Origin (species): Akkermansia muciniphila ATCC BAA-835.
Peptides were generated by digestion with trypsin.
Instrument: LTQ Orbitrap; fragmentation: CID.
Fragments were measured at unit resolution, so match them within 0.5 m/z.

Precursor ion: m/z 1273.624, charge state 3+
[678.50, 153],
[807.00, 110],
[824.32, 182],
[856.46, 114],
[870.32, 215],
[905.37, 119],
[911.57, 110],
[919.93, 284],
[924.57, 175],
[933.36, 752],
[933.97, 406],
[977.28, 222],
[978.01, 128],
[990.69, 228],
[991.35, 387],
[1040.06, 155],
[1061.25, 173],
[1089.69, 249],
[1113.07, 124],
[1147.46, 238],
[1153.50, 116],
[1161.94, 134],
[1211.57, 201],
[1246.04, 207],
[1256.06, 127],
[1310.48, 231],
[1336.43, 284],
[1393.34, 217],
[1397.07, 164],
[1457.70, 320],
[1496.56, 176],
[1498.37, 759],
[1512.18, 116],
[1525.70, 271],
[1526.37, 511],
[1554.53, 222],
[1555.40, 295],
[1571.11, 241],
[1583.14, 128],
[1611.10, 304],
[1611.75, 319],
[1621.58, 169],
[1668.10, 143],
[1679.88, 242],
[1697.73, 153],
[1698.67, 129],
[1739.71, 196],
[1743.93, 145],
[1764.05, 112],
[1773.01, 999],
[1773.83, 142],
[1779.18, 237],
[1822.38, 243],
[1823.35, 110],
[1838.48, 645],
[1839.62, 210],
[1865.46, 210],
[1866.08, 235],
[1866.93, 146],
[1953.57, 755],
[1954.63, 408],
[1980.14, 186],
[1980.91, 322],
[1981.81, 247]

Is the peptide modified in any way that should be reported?
Yes. Modification(s): carbamidomethylation on C2 and carbamidomethylation on C10.

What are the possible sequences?
NC[+57.0215]PLILLGEC[+57.0215]NLDKVVDPAGGSWYLENLTDEASR (confident, 99%)

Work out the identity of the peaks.
824.32 is b7, 870.32 is b15++, 905.37 is y8, 919.93 is b16++, 924.57 is y17-H2O++, 933.36 is y17++, 977.28 is b17++, 991.35 is y18++, 1147.46 is y10, 1161.94 is b22++, 1211.57 is y22++, 1246.04 is b23-H2O++, 1310.48 is y11, 1336.43 is b24++, 1393.34 is b25++, 1457.70 is b26++, 1496.56 is y12, 1498.37 is y27++, 1554.53 is y28++, 1571.11 is b28++, 1611.75 is y29++, 1621.58 is b29++, 1668.10 is y30++, 1697.73 is y15, 1698.67 is y15 isotope, 1739.71 is b15, 1743.93 is b31++, 1773.01 is y32++, 1779.18 is b32++, 1980.91 is y18, 1981.81 is y18 isotope

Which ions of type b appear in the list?
b7, b15, b16, b17, b22, b24, b25, b26, b28, b29, b31 and b32.

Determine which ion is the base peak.
The ion y32++ accounts for m/z 1773.01: the last 32 residues (PLILLGECNLDKVVDPAGGSWYLENLTDEASR), charge 2+.